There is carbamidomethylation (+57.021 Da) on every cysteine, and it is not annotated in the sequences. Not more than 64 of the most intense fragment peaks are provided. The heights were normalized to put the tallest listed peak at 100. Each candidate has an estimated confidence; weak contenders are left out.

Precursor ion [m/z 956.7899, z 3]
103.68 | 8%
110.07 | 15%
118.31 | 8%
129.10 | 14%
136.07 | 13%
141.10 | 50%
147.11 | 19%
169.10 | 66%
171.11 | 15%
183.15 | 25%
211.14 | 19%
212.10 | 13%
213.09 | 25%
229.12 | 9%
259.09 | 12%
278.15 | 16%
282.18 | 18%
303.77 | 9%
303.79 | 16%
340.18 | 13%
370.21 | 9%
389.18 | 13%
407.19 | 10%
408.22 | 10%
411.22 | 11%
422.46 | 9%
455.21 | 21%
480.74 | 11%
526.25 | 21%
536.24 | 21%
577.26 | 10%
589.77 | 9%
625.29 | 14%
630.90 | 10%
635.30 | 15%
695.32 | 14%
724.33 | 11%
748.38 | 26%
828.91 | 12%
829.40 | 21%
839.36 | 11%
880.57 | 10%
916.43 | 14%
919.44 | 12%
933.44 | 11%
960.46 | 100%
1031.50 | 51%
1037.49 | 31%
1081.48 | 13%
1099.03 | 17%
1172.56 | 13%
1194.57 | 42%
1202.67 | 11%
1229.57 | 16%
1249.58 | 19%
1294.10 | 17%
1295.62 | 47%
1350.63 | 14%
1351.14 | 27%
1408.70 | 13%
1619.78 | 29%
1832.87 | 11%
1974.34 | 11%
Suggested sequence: APLEDFGGLHPDPNLTYAPDLVEEMK
How sure: 0.99
PTMs: none | Elemental formula: C129H194N30O42S | Theoretical neutral mass: 2867.3688 Da | Error: -7.3 ppm | Cleavages seen: 17 of 25 | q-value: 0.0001 | Source protein: phosphoglucomutase (alpha-D-glucose-1,6-bisphosphate-dependent) (LOC116307973, A0A6P8J8R7) | Termini: one end was not made by the enzyme
Matched peaks:
960.46: y8
169.10: b2
1031.50: y9
141.10: a2
1295.62: y11
1194.57: y10
1037.49: b10
1619.78: y14
1351.14: y24(2+)+i
748.38: y6
183.15: int. PL-CO
213.09: int. PD
526.25: b5
536.24: y4
829.40: b16-NH3(2+)
455.21: int. PLED
147.11: y1
211.14: int. PL
1249.58: b12
282.18: b3
1294.10: y23(2+)
1229.57: y22(2+)
278.15: y2
171.11: int. GL
110.07: imm. H
635.30: y5
916.43: y16(2+)
625.29: b12(2+)
129.10: y1-H2O
1350.63: y24(2+)
212.10: int. PN
1408.70: y12
389.18: y3-H2O
340.18: int. PLE
136.07: imm. Y
259.09: int. EE
919.44: b17(2+)
828.91: b16-H2O(2+)
411.22: b4
480.74: y8(2+)
407.19: y3
229.12: int. DL

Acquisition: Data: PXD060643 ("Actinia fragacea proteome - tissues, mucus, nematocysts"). The origin of the sample is Actinia fragacea. Conditions of this sample: extract: SDT buffer protein extract, trypsin digest. Digested with trypsin. The peptide ions were fragmented by HCD; the mass spectrometer was Q Exactive HF.